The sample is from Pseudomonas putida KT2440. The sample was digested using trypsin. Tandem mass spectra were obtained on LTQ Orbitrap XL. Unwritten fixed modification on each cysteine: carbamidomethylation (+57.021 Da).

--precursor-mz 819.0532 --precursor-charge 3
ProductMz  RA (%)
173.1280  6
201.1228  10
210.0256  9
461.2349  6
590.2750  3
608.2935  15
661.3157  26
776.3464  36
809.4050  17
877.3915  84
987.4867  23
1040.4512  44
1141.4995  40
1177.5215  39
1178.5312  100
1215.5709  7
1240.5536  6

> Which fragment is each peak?
m/z 1178.5312: y22++
m/z 877.3915: y8
m/z 1040.4512: y9
m/z 1141.4995: y10
m/z 776.3464: y7
m/z 661.3157: y6
m/z 987.4867: b10
m/z 608.2935: b12++
m/z 201.1228: b2
m/z 1215.5709: b12
m/z 461.2349: y4
m/z 1240.5536: y11
m/z 173.1280: a2
m/z 590.2750: y5

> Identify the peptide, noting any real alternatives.
VTGSKVNGDEVEVTYTN[Deamidated]AEGEQK (prob. 0.98)

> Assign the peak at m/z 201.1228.
The identity of the m/z 201.1228 peak is b2: the first 2 residues (VT), charge 1+.

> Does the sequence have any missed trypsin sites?
The peptide has 1, after K5.